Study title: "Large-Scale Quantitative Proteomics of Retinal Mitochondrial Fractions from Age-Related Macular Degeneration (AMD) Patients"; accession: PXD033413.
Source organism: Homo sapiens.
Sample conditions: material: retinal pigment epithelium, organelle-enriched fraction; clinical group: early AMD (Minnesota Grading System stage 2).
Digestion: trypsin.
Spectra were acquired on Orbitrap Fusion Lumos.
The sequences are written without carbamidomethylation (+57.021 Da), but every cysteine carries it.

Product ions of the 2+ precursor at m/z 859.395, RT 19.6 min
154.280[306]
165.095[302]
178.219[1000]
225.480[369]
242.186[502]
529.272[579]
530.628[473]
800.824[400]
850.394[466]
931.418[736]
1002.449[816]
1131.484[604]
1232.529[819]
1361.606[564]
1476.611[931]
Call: LKDETEAGETDSAHSK
Conf.: high
Modified residues: none; Chemical formula: C69H112N20O31; Source protein: Anoctamin-2 (ANO2, Q9NQ90); Taxon: Homo sapiens
Marked peaks:
- y5, 529.272
- y9, 931.418
- y10, 1002.449
- y11, 1131.484
- y12, 1232.529
- y13, 1361.606
- y14, 1476.611
- b2, 242.186
- p-H2O++, 850.394